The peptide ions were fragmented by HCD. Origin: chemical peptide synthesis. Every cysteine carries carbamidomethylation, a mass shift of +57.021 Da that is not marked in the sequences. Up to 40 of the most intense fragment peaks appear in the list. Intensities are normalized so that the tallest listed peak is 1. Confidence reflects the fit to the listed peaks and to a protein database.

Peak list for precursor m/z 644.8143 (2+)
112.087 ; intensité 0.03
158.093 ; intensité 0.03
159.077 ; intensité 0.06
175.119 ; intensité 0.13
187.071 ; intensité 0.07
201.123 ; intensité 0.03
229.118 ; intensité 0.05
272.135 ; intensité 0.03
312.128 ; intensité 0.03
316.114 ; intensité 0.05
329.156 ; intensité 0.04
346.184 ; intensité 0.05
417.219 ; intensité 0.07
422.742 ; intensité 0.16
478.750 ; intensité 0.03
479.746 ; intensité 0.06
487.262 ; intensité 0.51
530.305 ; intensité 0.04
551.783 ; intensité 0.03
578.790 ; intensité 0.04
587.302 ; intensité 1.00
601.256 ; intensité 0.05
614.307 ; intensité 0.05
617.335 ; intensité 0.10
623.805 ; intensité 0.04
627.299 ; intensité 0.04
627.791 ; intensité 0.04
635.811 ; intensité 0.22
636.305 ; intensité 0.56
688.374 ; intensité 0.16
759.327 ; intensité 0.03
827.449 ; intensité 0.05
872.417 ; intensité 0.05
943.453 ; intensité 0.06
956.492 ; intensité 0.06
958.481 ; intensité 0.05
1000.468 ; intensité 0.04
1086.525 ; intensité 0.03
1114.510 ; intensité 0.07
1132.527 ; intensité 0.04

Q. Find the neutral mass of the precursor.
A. 1287.614 Da, found by subtracting 1.00728 from the m/z and multiplying the difference by 2.

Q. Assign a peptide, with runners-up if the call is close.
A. DAEERASLAGNR
Match confidence: almost certain, 99%

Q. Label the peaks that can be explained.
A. {"imm(R-NH3)": 112.087, "y1-NH3": 158.093, "a2": 159.077, "y1": 175.119, "b2": 187.071, "SL internal": 201.123, "y2-NH3": 272.135, "b3": 316.114, "y3-NH3": 329.156, "y3": 346.184, "y4": 417.219, "y8²⁺": 422.742, "y9-NH3²⁺": 478.750, "y9²⁺": 487.262, "y5": 530.305, "y10²⁺": 551.783, "y11-NH3²⁺": 578.790, "y11²⁺": 587.302, "b5": 601.256, "y6": 617.335, "precursor-H2O²⁺": 635.811, "precursor-NH3²⁺": 636.305, "y7": 688.374, "b7": 759.327, "y8-NH3": 827.449, "b8": 872.417, "b9": 943.453, "y9-NH3": 956.492, "b10": 1000.468, "a11": 1086.525, "b11": 1114.510}

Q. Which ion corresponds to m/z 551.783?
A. The annotation at m/z 551.783 is y10²⁺, which stands for the last 10 residues (EERASLAGNR), charge 2+.

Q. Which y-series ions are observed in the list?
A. y1, y3, y4, y5, y6, y7, y8, y9, y10 and y11.

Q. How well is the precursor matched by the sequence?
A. The calculated value is m/z 644.8156, and the resulting error is -2.1 ppm.